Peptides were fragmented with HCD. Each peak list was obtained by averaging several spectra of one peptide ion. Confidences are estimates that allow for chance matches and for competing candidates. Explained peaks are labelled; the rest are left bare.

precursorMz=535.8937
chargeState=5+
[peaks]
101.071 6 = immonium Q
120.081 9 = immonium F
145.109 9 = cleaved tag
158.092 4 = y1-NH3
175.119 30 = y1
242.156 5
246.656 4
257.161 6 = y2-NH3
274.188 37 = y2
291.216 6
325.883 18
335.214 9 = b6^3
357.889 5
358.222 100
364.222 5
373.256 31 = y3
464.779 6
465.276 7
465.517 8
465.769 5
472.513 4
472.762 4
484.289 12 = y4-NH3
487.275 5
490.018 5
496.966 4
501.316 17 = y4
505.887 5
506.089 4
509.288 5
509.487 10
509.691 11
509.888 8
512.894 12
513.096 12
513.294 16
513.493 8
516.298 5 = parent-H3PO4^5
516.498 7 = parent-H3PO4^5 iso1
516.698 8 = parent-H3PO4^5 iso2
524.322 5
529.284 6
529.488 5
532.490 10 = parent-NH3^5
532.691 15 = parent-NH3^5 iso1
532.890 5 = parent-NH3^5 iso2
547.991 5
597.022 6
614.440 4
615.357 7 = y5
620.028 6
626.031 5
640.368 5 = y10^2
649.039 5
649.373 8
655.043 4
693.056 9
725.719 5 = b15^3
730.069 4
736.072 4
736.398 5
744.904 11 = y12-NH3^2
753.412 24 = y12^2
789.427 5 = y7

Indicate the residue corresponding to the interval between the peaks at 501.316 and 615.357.
They sit 114.041 apart, and that matches asparagine (N) (residue mass 114.043).

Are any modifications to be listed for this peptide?
Yep: an iTRAQ 4-plex tag on the N-terminus, an iTRAQ 4-plex tag on K3, phosphorylation on S7 and an iTRAQ 4-plex tag on K10.

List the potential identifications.
(itraq4)-LGK(itraq4)RPYS(ph)PEK(itraq4)AFSSNQVVR
Probability correct: 0.95

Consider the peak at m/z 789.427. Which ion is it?
That peak, m/z 789.427, is y7: the last 7 residues (SSNQVVR), charge 1+.

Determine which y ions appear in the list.
y1, y2, y3, y4, y5, y7, y10 and y12.

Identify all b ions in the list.
b6 and b15.